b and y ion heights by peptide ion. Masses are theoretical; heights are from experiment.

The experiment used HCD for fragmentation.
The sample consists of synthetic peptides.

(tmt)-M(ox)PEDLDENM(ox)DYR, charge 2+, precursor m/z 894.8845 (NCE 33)
175.1190	9	y1
338.1823	100	y2
377.2056	32	b1
453.2092	2	y3
603.3010	2	b3
706.7853	1	y11^2
714.2875	3	y5
718.3279	7	b4
843.3301	8	y6
946.4389	4	b6
1071.4412	4	y8
1075.4816	1	b7
1412.5635	5	y11
1451.5868	1	b10

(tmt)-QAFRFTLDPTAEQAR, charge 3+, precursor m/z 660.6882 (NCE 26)
175.1190	2	y1
366.7213	2	b4^2
374.2146	2	y3
386.7010	2	y7^2
604.8349	100	b8^2
772.3948	37	y7
803.9250	3	b12^2
867.9543	1	b13^2

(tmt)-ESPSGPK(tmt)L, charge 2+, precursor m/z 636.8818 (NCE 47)
132.1019	2	y1
359.2128	74	b1
414.2631	5	y6^2
446.2448	100	b2
489.3598	7	y2
543.2976	9	b3
586.4125	54	y3
630.3297	26	b4
643.4340	48	y4
687.3511	22	b5
730.4661	25	y5
784.4039	3	b6
827.5188	47	y6
914.5508	8	y7

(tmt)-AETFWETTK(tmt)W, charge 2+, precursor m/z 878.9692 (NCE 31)
301.2073	27	b1
430.2499	47	b2
531.2976	36	b3
562.3550	25	y2
663.4027	25	y3
678.3660	51	b4
764.4504	51	y4
776.9242	100	b9^2
864.4453	36	b5
893.4930	43	y5
993.4879	45	b6
1079.5723	46	y6
1094.5356	19	b7
1195.5833	13	b8
1226.6407	27	y7
1327.6884	32	y8
1456.7310	19	y9

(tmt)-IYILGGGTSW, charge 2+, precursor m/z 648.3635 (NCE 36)
205.0972	57	y1
292.1292	38	y2
343.2543	46	b1
506.3176	74	b2
619.4017	100	b3
732.4857	72	b4
789.5072	23	b5
846.5287	37	b6
903.5501	46	b7
1004.5978	18	b8
1091.6299	12	b9

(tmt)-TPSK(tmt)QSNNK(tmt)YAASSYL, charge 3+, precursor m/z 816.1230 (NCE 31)
295.1652	24	y2
331.2179	90	b1
436.7839	15	b4^2
500.8132	16	b5^2
544.3292	13	b6^2
601.3507	15	b7^2
658.3721	23	b8^2
837.0011	18	b9^2
918.5328	15	b10^2
954.0513	19	b11^2
989.5699	23	b12^2
1058.5756	100	y15^2
1131.6248	16	y8

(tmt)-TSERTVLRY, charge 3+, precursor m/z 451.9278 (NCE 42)
182.0812	24	y1
331.2179	60	b1
338.1823	18	y2
352.2004	50	b4^2
402.7243	47	b5^2
404.2454	13	y6^2
418.2499	100	b2
451.2664	70	y3
452.2585	83	b6^2
468.7667	4	y7^2
508.8005	43	b7^2
512.2827	14	y8^2
547.2925	82	b3
550.3348	60	y4
651.3824	70	y5
903.5097	6	b6

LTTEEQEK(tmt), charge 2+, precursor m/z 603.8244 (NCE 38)
215.1390	23	b2
376.2757	100	y1
505.3183	100	y2
633.3769	80	y3
762.4195	72	y4
891.4621	37	y5
992.5098	30	y6
1093.5575	6	y7